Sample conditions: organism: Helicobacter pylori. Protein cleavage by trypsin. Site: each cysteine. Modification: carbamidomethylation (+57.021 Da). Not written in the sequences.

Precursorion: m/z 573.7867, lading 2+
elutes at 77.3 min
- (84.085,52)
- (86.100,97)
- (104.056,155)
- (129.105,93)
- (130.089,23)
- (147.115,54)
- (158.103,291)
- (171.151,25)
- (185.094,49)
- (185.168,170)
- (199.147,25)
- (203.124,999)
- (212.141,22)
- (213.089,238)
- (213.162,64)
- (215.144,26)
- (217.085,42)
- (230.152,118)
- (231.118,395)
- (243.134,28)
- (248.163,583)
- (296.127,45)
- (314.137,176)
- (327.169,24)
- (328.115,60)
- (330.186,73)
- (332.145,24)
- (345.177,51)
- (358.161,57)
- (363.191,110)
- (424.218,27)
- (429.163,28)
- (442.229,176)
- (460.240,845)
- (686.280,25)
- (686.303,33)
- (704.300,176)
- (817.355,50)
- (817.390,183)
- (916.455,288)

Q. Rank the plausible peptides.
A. MVVIEDPDTK
Match probability: 99%

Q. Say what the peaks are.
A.
m/z 147.12: y1 +K
m/z 248.16: y2 +T
m/z 363.19: y3 +D
m/z 460.24: y4 +P
m/z 704.30: y6 +ED
m/z 817.39: y7 +I
m/z 916.46: y8 +V
m/z 231.12: b2 +MV
m/z 330.19: b3 +V
m/z 130.09: y1-NH3
m/z 230.15: y2-H2O
m/z 345.18: y3-H2O
m/z 442.23: y4-H2O
m/z 686.30: y6-H2O
m/z 203.12: a2
m/z 171.15: int. VV-CO
m/z 185.09: int. DP-CO
m/z 199.15: int. VV
m/z 213.09: int. DP
m/z 213.16: int. VI
m/z 243.13: int. IE
m/z 296.13: int. PDT-H2O
m/z 314.14: int. PDT
m/z 328.12: int. DPD
m/z 358.16: int. IED
m/z 429.16: int. DPDT

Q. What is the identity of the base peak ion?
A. m/z: 203.124 | Ion: a2 | Description: the first 2 residues (MV), charge 1+, minus CO

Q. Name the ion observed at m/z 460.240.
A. m/z 460.240, ion y4, the last 4 residues (PDTK), charge 1+.

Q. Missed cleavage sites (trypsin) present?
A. Count: 0.